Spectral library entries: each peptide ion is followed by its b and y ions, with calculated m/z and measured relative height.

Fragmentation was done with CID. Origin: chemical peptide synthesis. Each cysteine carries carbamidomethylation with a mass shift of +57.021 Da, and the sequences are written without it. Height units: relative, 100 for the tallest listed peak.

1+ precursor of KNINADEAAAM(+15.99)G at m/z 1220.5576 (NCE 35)
436.186(2) [y5] 470.272(2) [b4] 541.309(9) [b5] 656.336(45) [b6] 680.256(1) [y7] 751.293(3) [y8] 785.379(23) [b7] 856.416(38) [b8] 865.336(7) [y9] 927.453(62) [b9]
978.420(4) [y10] 998.490(100) [b10] 1092.463(7) [y11] 1145.526(57) [b11]

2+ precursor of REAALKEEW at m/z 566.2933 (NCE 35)
205.097(22) [y1] 286.151(4) [b2] 334.140(6) [y2] 335.206(2) [b6^2+] 357.188(6) [b3] 388.203(1) [y6^2+] 399.727(14) [b7^2+] 428.225(19) [b4] 463.182(11) [y3] 464.248(100) [b8^2+]
541.309(71) [b5] 591.277(15) [y4] 669.404(65) [b6] 704.361(5) [y5] 775.398(2) [y6] 798.447(46) [b7] 846.436(3) [y7] 927.489(15) [b8] 975.478(2) [y8]

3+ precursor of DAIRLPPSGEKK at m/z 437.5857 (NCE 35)
147.113(10) [y1] 187.071(16) [b2] 228.632(3) [b4^2+] 231.140(2) [y4^2+] 275.208(25) [y2] 285.174(18) [b5^2+] 300.155(3) [b3] 323.182(10) [y6^2+] 333.700(70) [b6^2+] 371.708(66) [y7^2+]
382.227(22) [b7^2+] 404.250(9) [y3] 425.743(85) [b8^2+] 428.250(80) [y8^2+] 454.253(5) [b9^2+] 456.257(17) [b4] 461.272(15) [y4] 506.301(31) [y9^2+] 518.775(22) [b10^2+] 548.304(37) [y5]
562.843(79) [y10^2+] 569.341(100) [b5] 582.822(13) [b11^2+] 598.362(10) [y11^2+] 645.357(84) [y6] 666.393(5) [b6] 742.409(6) [y7] 850.478(2) [b8] 1036.542(2) [b10]

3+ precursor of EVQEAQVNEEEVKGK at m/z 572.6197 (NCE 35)
229.118(2) [b2] 332.229(1) [y3] 409.716(2) [y7^2+] 431.298(1) [y4] 466.738(19) [y8^2+] 516.272(36) [y9^2+] 580.301(21) [y10^2+] 615.820(74) [y11^2+] 680.341(100) [y12^2+] 689.383(1) [y6]
744.370(30) [y13^2+] 932.468(2) [y8]

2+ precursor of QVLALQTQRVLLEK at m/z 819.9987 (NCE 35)
276.155(18) [y2] 341.218(18) [b3] 389.239(47) [y3] 412.255(24) [b4] 502.324(41) [y4] 519.806(29) [b9^2+] 525.340(12) [b5] 569.341(29) [b10^2+] 601.392(24) [y5] 614.375(12) [y10^2+]
625.883(18) [b11^2+] 649.893(29) [y11^2+] 653.398(6) [b6] 682.425(18) [b12^2+] 706.435(82) [y12^2+] 746.946(35) [b13^2+] 754.446(12) [b7] 755.969(18) [y13^2+] 757.493(35) [y6] 885.552(29) [y7]
986.599(82) [y8] 1038.605(35) [b9] 1114.658(82) [y9] 1137.674(59) [b10] 1227.742(47) [y10] 1250.758(100) [b11] 1298.779(53) [y11] 1363.842(88) [b12] 1411.863(35) [y12] 1492.885(41) [b13]
1510.932(12) [y13]

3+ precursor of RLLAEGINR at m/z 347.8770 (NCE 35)
135.600(3) [b2^2+] 175.119(13) [y1] 192.142(1) [b3^2+] 201.627(24) [y3^2+] 227.660(19) [b4^2+] 230.137(46) [y4^2+] 270.192(13) [b2] 289.162(64) [y2] 292.182(70) [b5^2+] 294.659(18) [y5^2+]
320.692(21) [b6^2+] 330.177(15) [y6^2+] 377.235(51) [b7^2+] 383.277(38) [b3] 386.719(1) [y7^2+] 402.246(27) [y3] 434.256(7) [b8^2+] 443.261(5) [y8^2+] 454.314(59) [b4] 459.267(100) [y4]
583.356(38) [b5] 588.310(7) [y5] 640.378(20) [b6]

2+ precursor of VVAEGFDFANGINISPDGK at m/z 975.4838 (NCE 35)
319.161(5) [y3] 399.224(5) [b4] 416.214(36) [y4] 450.743(3) [y9^2+] 456.245(3) [b5] 503.246(91) [y5] 543.283(9) [y11^2+] 603.314(11) [b6] 616.330(25) [y6] 674.331(8) [y13^2+]
718.341(10) [b7] 730.373(76) [y7] 747.865(12) [y14^2+] 776.376(8) [y15^2+] 840.897(57) [y16^2+] 843.457(24) [y8] 865.409(22) [b8] 876.415(100) [y17^2+] 900.479(43) [y9] 925.950(9) [y18^2+]
936.446(23) [b9] 1014.521(39) [y10] 1050.489(16) [b10] 1085.559(17) [y11] 1107.510(9) [b11] 1220.595(39) [b12] 1232.627(14) [y12] 1334.638(16) [b13] 1347.654(65) [y13] 1447.722(89) [b14]
1494.722(8) [y14] 1534.754(27) [b15] 1551.744(16) [y15] 1631.806(1) [b16] 1680.786(7) [y16] 1746.833(1) [b17] 1751.823(3) [y17] 1803.855(6) [b18]

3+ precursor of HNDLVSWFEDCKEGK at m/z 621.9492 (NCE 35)
204.134(16) [y2] 252.109(12) [b2] 290.148(1) [b5^2+] 311.155(22) [y5^2+] 333.177(9) [y3] 367.136(5) [b3] 368.668(7) [y6^2+] 426.704(3) [b7^2+] 433.190(7) [y7^2+] 461.272(8) [y4]
480.220(15) [b4] 500.238(3) [b8^2+] 506.724(30) [y8^2+] 564.759(2) [b9^2+] 579.289(58) [b5] 599.763(24) [y9^2+] 643.280(28) [y10^2+] 666.321(38) [b6] 692.814(4) [y11^2+] 702.288(2) [b11^2+]
736.329(48) [y6] 749.356(16) [y12^2+] 766.335(3) [b12^2+] 806.869(55) [y13^2+] 830.857(81) [b13^2+] 852.400(50) [b7] 859.367(11) [b14^2+] 863.891(100) [y14^2+] 865.372(93) [y7] 999.468(11) [b8]
1012.440(36) [y8] 1128.511(5) [b9] 1198.520(4) [y9] 1243.538(14) [b10] 1285.552(7) [y10] 1384.620(1) [y11] 1403.568(3) [b11]

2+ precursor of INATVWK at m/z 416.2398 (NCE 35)
147.113(3) [y1] 228.134(33) [b2] 299.171(9) [b3] 333.192(10) [y2] 359.698(1) [y6^2+] 400.219(2) [b4] 432.261(12) [y3] 499.287(2) [b5] 533.308(20) [y4] 604.345(100) [y5]
685.367(2) [b6] 718.388(37) [y6]